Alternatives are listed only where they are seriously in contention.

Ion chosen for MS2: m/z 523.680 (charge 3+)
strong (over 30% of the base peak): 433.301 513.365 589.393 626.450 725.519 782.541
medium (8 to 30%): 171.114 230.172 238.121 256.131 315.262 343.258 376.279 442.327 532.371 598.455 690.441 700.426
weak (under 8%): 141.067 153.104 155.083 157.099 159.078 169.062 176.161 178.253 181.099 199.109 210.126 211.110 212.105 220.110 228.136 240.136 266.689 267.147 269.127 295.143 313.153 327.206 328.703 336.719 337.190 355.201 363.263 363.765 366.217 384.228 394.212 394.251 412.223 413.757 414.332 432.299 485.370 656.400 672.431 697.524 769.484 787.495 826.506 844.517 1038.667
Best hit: (tmt)-IVALVGPTGVGK(tmt)
Chance of being right: 0.99
Alternatives: none
PTMs: a TMT 6/10/11-plex tag on the N-terminus and a TMT 6/10/11-plex tag on K12; Chemical formula: C67[13C]8H131N15[15N]2O18; Share of listed intensity explained: 92%; Protein's organism: Desulfitobacterium hafniense; Neutral mass: 1568.018 Da; Stretches of unproven order: none
What each peak is: y2 at 433.301; b4 at 626.450; b3 at 513.365; y4 at 589.393; b5 at 725.519; b6 at 782.541; b2 at 442.327; y5 at 690.441; intact tag at 230.172; y3 at 532.371; b1 at 343.258; internal GPT-18 at 238.121; y1 at 376.279; internal VA at 171.114; internal GPT at 256.131; a1 at 315.262; a4 at 598.455; internal GP at 155.083; internal PT-18 at 181.099; internal PT at 199.109; y6 at 787.495; y7 at 844.517; a3 at 485.370; a5 at 697.524; y5-18 at 672.431; y6^2 at 394.251; y5-18^2 at 336.719; internal GPTG at 313.153; a2 at 414.332; y7-18 at 826.506; y6-18 at 769.484; y7-18^2 at 413.757; internal VG at 157.099; internal TG at 159.078; internal PTGVG at 412.223; internal VGPT at 355.201; internal TG-18 at 141.067; y3^2 at 266.689; y9-18 at 1038.667

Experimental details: The sample analysed here came from Desulfitobacterium hafniense DCB-2. Experimental condition: strain: DCB-2; material: cells; extract: OFF-Gel peptide fraction; fraction: 12. Proteolysis: trypsin. Instrument and fragmentation method: Orbitrap Fusion Lumos, HCD.